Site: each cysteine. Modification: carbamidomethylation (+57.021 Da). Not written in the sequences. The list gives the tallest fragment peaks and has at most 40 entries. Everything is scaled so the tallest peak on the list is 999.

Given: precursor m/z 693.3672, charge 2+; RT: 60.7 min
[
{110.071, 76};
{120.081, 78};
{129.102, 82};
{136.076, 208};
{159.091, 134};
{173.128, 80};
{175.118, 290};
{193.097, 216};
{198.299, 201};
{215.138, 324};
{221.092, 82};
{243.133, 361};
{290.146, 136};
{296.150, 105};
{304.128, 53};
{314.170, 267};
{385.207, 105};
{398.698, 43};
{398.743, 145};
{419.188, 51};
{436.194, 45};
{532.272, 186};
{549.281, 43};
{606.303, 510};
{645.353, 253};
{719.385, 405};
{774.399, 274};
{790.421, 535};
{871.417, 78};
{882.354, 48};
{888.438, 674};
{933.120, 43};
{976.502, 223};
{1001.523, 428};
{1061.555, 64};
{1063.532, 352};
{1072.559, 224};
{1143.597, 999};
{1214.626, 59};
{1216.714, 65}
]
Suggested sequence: LEAALNELIEDR
Assignment confidence: 99%
Modifications: none
Chemical formula: C59H100N16O22
Precursor mass error: +0.0 ppm
Explained intensity: 54%
Backbone bonds with an ion: 10 of 11
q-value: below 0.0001
Precursor neutral mass: 1384.720 Da
Order not shown by the fragments: L1-E2
Annotated peaks: y1 = 175.118; a2 = 215.138; b2 = 243.133; y2 = 290.146; b3 = 314.170; b4 = 385.207; y3 = 419.188; y4 = 532.272; y5 = 645.353; y6 = 774.399; y7-NH3 = 871.417; y7 = 888.438; y8 = 1001.523; y9 = 1072.559; y10 = 1143.597
Further peaks fit a co-eluting peptide: GYTSWAIGLTCR/2 at m/z 692.84, with b2 = 221.092; y3 = 436.194; y4 = 549.281; y5 = 606.303; y6 = 719.385; y7 = 790.421; y8 = 976.502; y9 = 1063.532

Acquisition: Source species: Schistosoma mansoni. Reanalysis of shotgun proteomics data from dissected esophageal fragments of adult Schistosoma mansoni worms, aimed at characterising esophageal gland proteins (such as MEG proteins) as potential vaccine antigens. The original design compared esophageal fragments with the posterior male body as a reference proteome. Sample details: material: esophageal fragment of adult worm; time: adult, 45 days after mouse infection. Proteins were subjected to digestion with trypsin. Data acquired on Q Exactive HF.